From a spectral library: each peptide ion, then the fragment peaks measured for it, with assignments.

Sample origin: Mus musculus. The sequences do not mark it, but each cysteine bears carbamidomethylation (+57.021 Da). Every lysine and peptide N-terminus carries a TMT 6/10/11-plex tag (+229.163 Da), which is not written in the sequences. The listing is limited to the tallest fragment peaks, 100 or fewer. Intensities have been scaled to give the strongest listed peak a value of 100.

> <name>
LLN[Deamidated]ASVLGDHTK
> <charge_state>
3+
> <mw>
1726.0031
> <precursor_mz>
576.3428
m/z & height & Ion \\
110.072 & 66 & imm. H \\
120.081 & 100 &  \\
136.076 & 15 &  \\
145.098 & 7 &  \\
156.077 & 10 &  \\
167.056 & 10 &  \\
167.082 & 6 &  \\
173.093 & 7 &  \\
173.150 & 6 &  \\
183.150 & 29 &  \\
201.124 & 6 &  \\
211.145 & 13 &  \\
221.085 & 8 &  \\
221.129 & 15 &  \\
225.099 & 6 &  \\
230.171 & 89 & intact tag \\
239.096 & 28 &  \\
248.181 & 29 &  \\
256.130 & 12 &  \\
283.685 & 7 &  \\
285.011 & 37 &  \\
297.683 & 10 &  \\
298.690 & 15 & y3-H2O^2 \\
299.063 & 28 &  \\
301.244 & 8 &  \\
303.021 & 7 &  \\
307.696 & 9 & y3^2 \\
315.260 & 8 & a1 \\
329.240 & 17 &  \\
343.255 & 20 & b1 \\
344.977 & 6 &  \\
345.198 & 15 &  \\
355.071 & 58 &  \\
355.226 & 6 &  \\
376.277 & 87 & y1 \\
378.709 & 8 &  \\
379.211 & 13 &  \\
387.715 & 6 &  \\
388.216 & 12 &  \\
397.209 & 10 &  \\
403.754 & 7 &  \\
411.738 & 17 &  \\
418.996 & 15 &  \\
442.324 & 11 &  \\
456.340 & 11 & b2 \\
457.299 & 15 &  \\
459.314 & 7 & y2-H2O \\
464.230 & 9 &  \\
473.257 & 17 &  \\
477.325 & 60 & y2 \\
487.309 & 7 &  \\
490.320 & 10 &  \\
546.310 & 7 &  \\
556.295 & 13 &  \\
557.351 & 71 &  \\
571.367 & 45 & b3 \\
574.305 & 48 &  \\
586.415 & 6 &  \\
590.319 & 6 &  \\
594.358 & 15 &  \\
596.374 & 6 & y3-H2O \\
614.383 & 23 & y3 \\
642.405 & 30 & b4 \\
645.380 & 9 &  \\
646.382 & 11 &  \\
650.295 & 19 &  \\
654.406 & 7 &  \\
660.306 & 21 &  \\
673.375 & 29 &  \\
674.377 & 35 &  \\
679.845 & 6 &  \\
691.367 & 19 &  \\
701.441 & 11 & a5 \\
711.427 & 37 & b5-H2O \\
727.458 & 8 &  \\
729.439 & 65 & b5 \\
737.443 & 15 &  \\
755.453 & 14 &  \\
756.412 & 14 &  \\
757.415 & 26 &  \\
763.380 & 11 &  \\
768.421 & 6 & y5-H2O \\
774.422 & 14 &  \\
775.424 & 24 &  \\
786.433 & 27 & y5 \\
800.511 & 10 & a6 \\
804.452 & 12 &  \\
810.495 & 11 & b6-H2O \\
823.370 & 14 &  \\
828.451 & 7 &  \\
828.506 & 22 & b6 \\
845.459 & 8 &  \\
846.463 & 13 &  \\
860.432 & 22 &  \\
899.518 & 9 & y6 \\
928.497 & 7 &  \\
929.500 & 26 &  \\
941.591 & 6 & b7 \\
947.511 & 7 &  \\
1113.639 & 14 & b9 \\
ID confidence: 0.98

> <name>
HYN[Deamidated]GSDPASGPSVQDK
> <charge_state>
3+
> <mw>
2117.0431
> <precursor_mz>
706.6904
m/z & height & Ion \\
110.072 & 6 & imm. H \\
116.017 & 3 &  \\
116.071 & 3 &  \\
120.081 & 3 &  \\
133.044 & 5 &  \\
136.076 & 8 & imm. Y \\
141.103 & 8 & int PA-CO \\
145.098 & 2 &  \\
147.113 & 11 &  \\
155.082 & 7 & int GP \\
157.098 & 8 & int PS-CO \\
159.113 & 3 & int SV-CO \\
167.082 & 12 & int PS-H2O \\
169.098 & 7 & int PA \\
173.093 & 3 &  \\
173.150 & 4 &  \\
175.157 & 4 &  \\
176.160 & 4 &  \\
185.093 & 11 & int PS \\
187.108 & 3 & int SV \\
188.160 & 3 &  \\
213.088 & 3 & int DP \\
217.134 & 7 &  \\
224.104 & 10 & int SGP-H2O \\
228.135 & 3 & int VQ \\
230.171 & 57 & intact tag \\
238.119 & 9 & int PAS-H2O \\
242.114 & 8 & int SGP \\
244.130 & 3 &  \\
245.129 & 3 &  \\
248.181 & 4 &  \\
256.130 & 4 & int PAS \\
262.140 & 8 &  \\
266.151 & 4 &  \\
293.125 & 2 &  \\
295.141 & 3 &  \\
295.177 & 4 &  \\
301.179 & 3 & y3-H2O^2 \\
311.136 & 5 &  \\
313.151 & 4 & int PASG \\
323.163 & 8 & b3^2 \\
331.219 & 2 &  \\
339.235 & 9 & a1 \\
349.173 & 10 &  \\
351.675 & 8 & b4^2 \\
359.214 & 4 &  \\
367.230 & 34 & b1 \\
374.172 & 3 &  \\
376.277 & 62 & y1 \\
386.186 & 4 & b5-H2O^2 \\
395.191 & 3 & b5^2 \\
410.204 & 3 & int PASGP \\
443.699 & 12 & b6-H2O^2 \\
451.762 & 4 & y6^2 \\
452.705 & 34 & b6^2 \\
460.204 & 3 &  \\
478.215 & 3 &  \\
491.304 & 39 & y2 \\
501.231 & 5 & b7^2 \\
502.298 & 4 & a2 \\
530.294 & 11 & b2 \\
531.263 & 33 &  \\
547.320 & 3 &  \\
548.289 & 5 &  \\
571.261 & 2 & b9-H2O^2 \\
600.285 & 9 &  \\
601.354 & 5 & y3-H2O \\
602.336 & 16 & y3-NH3 \\
619.363 & 59 & y3 \\
630.368 & 2 &  \\
645.321 & 35 & b3 \\
663.299 & 10 &  \\
691.294 & 41 &  \\
702.343 & 8 & b4 \\
718.432 & 18 & y4 \\
722.338 & 4 &  \\
761.380 & 6 & a5 \\
771.365 & 4 & b5-H2O \\
788.347 & 3 &  \\
789.376 & 9 & b5 \\
805.464 & 18 & y5 \\
806.404 & 2 &  \\
832.418 & 5 &  \\
886.392 & 12 & b6-H2O \\
902.518 & 15 & y6 \\
904.402 & 100 & b6 \\
907.420 & 12 &  \\
935.416 & 7 &  \\
959.539 & 8 & y7 \\
1001.455 & 3 & b7 \\
1036.464 & 4 &  \\
1044.498 & 6 & a8 \\
1046.573 & 8 & y8 \\
1064.458 & 6 &  \\
1072.490 & 8 & b8 \\
1131.528 & 3 & a9 \\
1141.513 & 4 & b9-H2O \\
1159.528 & 3 & b9 \\
1216.549 & 3 & b10 \\
1266.517 & 2 &  \\
ID confidence: 0.99

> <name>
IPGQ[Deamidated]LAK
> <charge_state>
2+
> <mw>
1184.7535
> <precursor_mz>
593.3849
m/z & height & Ion \\
110.072 & 21 &  \\
120.081 & 5 &  \\
133.044 & 2 &  \\
136.076 & 3 &  \\
149.045 & 3 &  \\
153.103 & 2 &  \\
155.082 & 5 &  \\
167.056 & 7 &  \\
167.082 & 2 &  \\
171.113 & 2 &  \\
173.093 & 4 &  \\
173.150 & 10 &  \\
181.061 & 4 &  \\
181.098 & 4 &  \\
183.150 & 6 &  \\
185.093 & 2 &  \\
186.153 & 7 &  \\
189.087 & 2 &  \\
199.072 & 3 &  \\
199.108 & 2 &  \\
211.145 & 2 &  \\
213.088 & 2 &  \\
217.083 & 15 &  \\
221.085 & 5 &  \\
225.044 & 2 &  \\
229.167 & 4 &  \\
229.187 & 2 &  \\
230.171 & 100 & intact tag \\
238.119 & 2 &  \\
239.096 & 16 &  \\
245.077 & 22 &  \\
248.182 & 4 &  \\
264.135 & 5 &  \\
266.187 & 3 &  \\
268.979 & 4 &  \\
270.146 & 3 &  \\
281.052 & 2 &  \\
284.125 & 9 & int PGQ[Deamidated] \\
285.010 & 38 &  \\
286.010 & 2 &  \\
294.182 & 5 &  \\
299.062 & 21 &  \\
301.169 & 9 &  \\
301.208 & 2 &  \\
303.021 & 8 &  \\
315.167 & 8 &  \\
315.260 & 34 & a1 \\
343.255 & 33 & b1 \\
344.977 & 5 &  \\
345.198 & 9 &  \\
355.071 & 23 &  \\
358.161 & 4 &  \\
358.248 & 2 &  \\
369.214 & 2 &  \\
373.082 & 3 &  \\
375.273 & 2 &  \\
376.277 & 40 & y1 \\
380.123 & 3 &  \\
394.673 & 2 &  \\
397.209 & 3 & int PGQ[Deamidated]L \\
418.996 & 10 &  \\
422.215 & 9 &  \\
433.244 & 2 &  \\
447.314 & 15 & y2 \\
461.239 & 7 &  \\
464.272 & 5 &  \\
468.247 & 2 & int PGQ[Deamidated]LA \\
473.330 & 4 &  \\
475.345 & 6 &  \\
487.309 & 4 &  \\
492.267 & 15 &  \\
494.696 & 2 &  \\
504.336 & 9 &  \\
507.296 & 2 &  \\
548.352 & 2 &  \\
560.398 & 10 & y3 \\
576.393 & 5 &  \\
601.331 & 5 &  \\
619.325 & 4 &  \\
626.373 & 6 & b4 \\
629.326 & 10 &  \\
633.380 & 4 &  \\
647.319 & 4 &  \\
677.442 & 4 &  \\
688.399 & 6 &  \\
689.398 & 7 &  \\
689.443 & 3 & y4 \\
720.411 & 16 &  \\
739.458 & 3 & b5 \\
746.463 & 8 & y5 \\
833.496 & 2 &  \\
842.513 & 3 &  \\
843.420 & 2 &  \\
843.517 & 51 & y6 \\
859.398 & 2 &  \\
916.421 & 2 &  \\
930.549 & 5 &  \\
956.600 & 4 &  \\
1030.648 & 9 &  \\
1031.647 & 15 &  \\
ID confidence: 0.99

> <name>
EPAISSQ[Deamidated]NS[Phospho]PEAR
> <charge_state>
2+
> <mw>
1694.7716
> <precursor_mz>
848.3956
m/z & height & Ion \\
110.072 & 7 &  \\
112.087 & 5 & imm. R-NH3 \\
115.087 & 5 &  \\
116.071 & 3 &  \\
120.081 & 5 &  \\
136.062 & 3 &  \\
136.076 & 3 &  \\
138.055 & 28 &  \\
141.103 & 8 & int PA-CO \\
144.066 & 5 &  \\
147.077 & 3 &  \\
158.093 & 9 & y1-NH3 \\
159.077 & 4 &  \\
167.082 & 6 &  \\
168.066 & 7 &  \\
169.098 & 18 & int PA \\
173.150 & 15 &  \\
175.120 & 34 & y1 \\
186.077 & 4 &  \\
186.124 & 4 &  \\
186.153 & 12 &  \\
187.145 & 3 &  \\
195.077 & 3 &  \\
199.108 & 7 & int PE-CO \\
204.087 & 8 &  \\
212.104 & 3 &  \\
213.088 & 3 &  \\
226.119 & 4 &  \\
227.103 & 11 & int PE \\
229.130 & 8 & y2-NH3 \\
229.167 & 4 &  \\
230.171 & 100 & intact tag \\
246.157 & 55 & y2 \\
248.181 & 6 &  \\
256.130 & 3 &  \\
270.145 & 3 &  \\
282.182 & 7 & int PAI \\
296.125 & 7 &  \\
298.140 & 8 & int PEA \\
325.151 & 3 &  \\
331.219 & 74 & a1 \\
340.161 & 3 &  \\
344.214 & 3 &  \\
358.210 & 3 &  \\
359.214 & 90 & b1 \\
369.214 & 4 & int PAIS \\
376.276 & 8 &  \\
385.186 & 3 &  \\
410.168 & 3 &  \\
412.220 & 3 &  \\
430.251 & 9 &  \\
437.216 & 3 &  \\
455.226 & 12 & y4-NH3 \\
456.267 & 11 & b2 \\
472.253 & 56 & y4 \\
499.309 & 12 & a3 \\
524.247 & 7 &  \\
527.304 & 31 & b3 \\
541.274 & 9 & y5-H3PO4 \\
543.336 & 4 &  \\
559.285 & 3 &  \\
560.288 & 3 &  \\
585.292 & 3 & int PAISSQ[Deamidated] \\
612.393 & 12 & a4 \\
638.291 & 7 &  \\
640.388 & 21 & b4 \\
655.318 & 13 & y6-H3PO4 \\
672.378 & 4 &  \\
673.328 & 4 &  \\
699.334 & 5 &  \\
709.411 & 3 & b5-H2O \\
727.420 & 12 & b5 \\
784.360 & 3 & y7-H3PO4 \\
790.401 & 3 &  \\
796.444 & 4 & b6-H2O \\
799.407 & 18 & precursor-H3PO4^2 \\
808.413 & 9 &  \\
814.453 & 6 & b6 \\
830.440 & 9 &  \\
871.393 & 8 & y8-H3PO4 \\
915.502 & 5 & a7 \\
943.495 & 9 & b7 \\
958.426 & 19 & y9-H3PO4 \\
976.436 & 5 &  \\
1057.540 & 9 & b8 \\
1071.509 & 7 & y10-H3PO4 \\
1126.562 & 9 & b9-H3PO4 \\
1142.546 & 7 & y11-H3PO4 \\
1209.593 & 3 &  \\
1221.588 & 8 &  \\
1223.567 & 3 &  \\
1239.599 & 52 & y12-H3PO4 \\
1257.610 & 19 &  \\
1368.639 & 5 &  \\
1424.680 & 4 &  \\
1425.670 & 9 &  \\
1442.690 & 21 &  \\
1443.688 & 28 &  \\
1460.702 & 6 &  \\
1461.698 & 8 &  \\
ID confidence: 0.98

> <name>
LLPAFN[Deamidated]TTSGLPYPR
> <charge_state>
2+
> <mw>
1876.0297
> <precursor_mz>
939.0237
m/z & height & Ion \\
110.072 & 7 &  \\
112.087 & 3 & imm. R-NH3 \\
115.087 & 5 &  \\
116.071 & 2 &  \\
120.081 & 11 & imm. F \\
133.043 & 6 &  \\
136.076 & 13 & imm. Y \\
138.055 & 2 &  \\
140.082 & 4 &  \\
141.103 & 4 & int PA-CO \\
144.066 & 2 &  \\
155.082 & 2 &  \\
158.093 & 3 & y1-NH3 \\
167.082 & 2 &  \\
169.098 & 8 & int PA \\
169.134 & 3 &  \\
171.077 & 3 &  \\
173.129 & 2 &  \\
173.150 & 4 &  \\
175.119 & 5 & y1 \\
175.157 & 4 &  \\
183.150 & 9 & int LP-CO \\
185.092 & 4 &  \\
186.153 & 4 &  \\
188.160 & 5 &  \\
197.129 & 3 &  \\
201.124 & 3 &  \\
209.129 & 2 &  \\
211.145 & 5 & int LP \\
212.140 & 6 &  \\
213.087 & 3 &  \\
217.082 & 2 & int N[Deamidated]T \\
226.119 & 5 &  \\
227.103 & 3 &  \\
229.167 & 4 &  \\
230.151 & 3 &  \\
230.171 & 100 & intact tag \\
233.129 & 5 & int PY-CO \\
240.098 & 2 &  \\
241.082 & 2 &  \\
244.093 & 2 &  \\
248.181 & 5 &  \\
255.145 & 32 & y2-NH3 \\
261.124 & 3 & int PY \\
262.151 & 2 &  \\
270.109 & 2 &  \\
272.172 & 8 & y2 \\
284.124 & 2 &  \\
287.192 & 2 &  \\
314.257 & 2 &  \\
315.260 & 45 & a1 \\
316.166 & 4 & int PAF \\
326.171 & 2 &  \\
342.251 & 4 &  \\
342.271 & 6 &  \\
343.255 & 78 & b1 \\
376.276 & 6 &  \\
400.276 & 5 &  \\
412.349 & 2 &  \\
418.210 & 3 & y3-NH3 \\
428.344 & 10 & a2 \\
431.193 & 11 & int PAFN[Deamidated] \\
433.298 & 2 &  \\
456.339 & 30 & b2 \\
499.345 & 5 &  \\
514.231 & 3 &  \\
515.262 & 6 & y4-NH3 \\
520.330 & 3 &  \\
532.288 & 13 & y4 \\
596.434 & 3 & a4 \\
614.372 & 6 &  \\
624.429 & 7 & b4 \\
645.373 & 2 & y5 \\
690.280 & 3 &  \\
702.396 & 5 & y6 \\
742.432 & 3 &  \\
759.331 & 3 &  \\
771.499 & 3 & b5 \\
777.343 & 2 &  \\
789.428 & 5 & y7 \\
862.433 & 3 &  \\
886.524 & 7 & b6 \\
890.481 & 3 & y8 \\
903.463 & 2 &  \\
918.388 & 3 &  \\
919.392 & 3 &  \\
947.497 & 7 &  \\
973.513 & 2 & y9-H2O \\
991.522 & 30 & y9 \\
1106.548 & 4 & y10 \\
1232.678 & 3 & b10 \\
1253.618 & 3 & y11 \\
1324.651 & 4 & y12 \\
1377.680 & 5 &  \\
1403.697 & 2 & y13-H2O \\
1404.698 & 2 & y13-H2O+i \\
1421.708 & 28 & y13 \\
1534.792 & 6 & y14 \\
1647.871 & 2 &  \\
1719.916 & 6 &  \\
ID confidence: 0.99

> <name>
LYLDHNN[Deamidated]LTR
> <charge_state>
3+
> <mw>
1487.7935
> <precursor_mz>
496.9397
m/z & height & Ion \\
110.072 & 100 & imm. H \\
112.087 & 4 & imm. R-NH3 \\
115.087 & 3 &  \\
116.071 & 4 &  \\
120.081 & 7 &  \\
133.043 & 2 &  \\
136.076 & 21 & imm. Y \\
140.082 & 2 &  \\
144.077 & 2 &  \\
158.093 & 8 & y1-NH3 \\
160.144 & 2 &  \\
161.141 & 2 &  \\
173.150 & 3 &  \\
175.120 & 25 & y1 \\
178.222 & 1 &  \\
186.153 & 2 &  \\
190.062 & 2 &  \\
201.124 & 3 & int LD-CO \\
202.083 & 1 & int NN[Deamidated]-CO \\
207.088 & 4 &  \\
215.139 & 2 & int LT \\
217.134 & 2 &  \\
225.099 & 4 & int DH-CO \\
229.119 & 3 & int LD \\
229.167 & 2 &  \\
230.078 & 8 & int NN[Deamidated] \\
230.171 & 41 & intact tag \\
235.083 & 3 &  \\
236.067 & 3 &  \\
241.130 & 2 &  \\
248.181 & 4 &  \\
249.160 & 4 &  \\
252.110 & 4 & int HN \\
253.094 & 11 & int DH \\
255.145 & 5 &  \\
259.141 & 10 & y2-NH3 \\
272.172 & 3 &  \\
276.167 & 6 & y2 \\
308.242 & 3 &  \\
310.188 & 2 &  \\
315.260 & 13 & a1 \\
324.265 & 8 &  \\
325.269 & 13 &  \\
327.284 & 2 &  \\
342.253 & 2 &  \\
342.269 & 2 &  \\
343.162 & 4 & int NN[Deamidated]L \\
343.255 & 38 & b1 \\
345.225 & 2 &  \\
349.126 & 2 &  \\
367.137 & 4 & int DHN \\
369.681 & 3 & y6-NH3^2 \\
371.241 & 2 & y3-H2O \\
372.225 & 3 & y3-NH3 \\
376.277 & 4 &  \\
378.194 & 6 & y6^2 \\
389.251 & 30 & y3 \\
400.163 & 3 &  \\
413.245 & 9 &  \\
422.251 & 2 &  \\
427.243 & 3 & b5-H2O^2 \\
428.157 & 2 &  \\
436.247 & 7 & b5^2 \\
447.275 & 3 &  \\
447.776 & 6 &  \\
457.297 & 2 &  \\
478.324 & 8 & a2 \\
478.384 & 6 &  \\
487.251 & 3 & y4-NH3 \\
493.269 & 2 & b6^2 \\
504.279 & 18 & y4 \\
505.315 & 2 &  \\
506.318 & 45 & b2 \\
518.260 & 2 &  \\
519.265 & 2 &  \\
533.264 & 1 &  \\
541.779 & 2 & b7-H2O^2 \\
542.272 & 4 & b7-NH3^2 \\
550.783 & 6 & b7^2 \\
584.269 & 2 &  \\
591.408 & 4 & a3 \\
601.295 & 11 & y5-NH3 \\
618.322 & 34 & y5 \\
619.403 & 14 & b3 \\
629.290 & 3 &  \\
632.347 & 2 &  \\
636.429 & 4 &  \\
662.446 & 4 &  \\
700.365 & 1 &  \\
701.371 & 2 &  \\
717.380 & 2 &  \\
721.379 & 2 &  \\
733.428 & 3 &  \\
734.430 & 61 & b4 \\
738.355 & 3 & y6-NH3 \\
755.381 & 10 & y6 \\
834.420 & 3 &  \\
835.420 & 4 &  \\
870.409 & 5 & y7 \\
983.495 & 2 & y8 \\
ID confidence: 0.99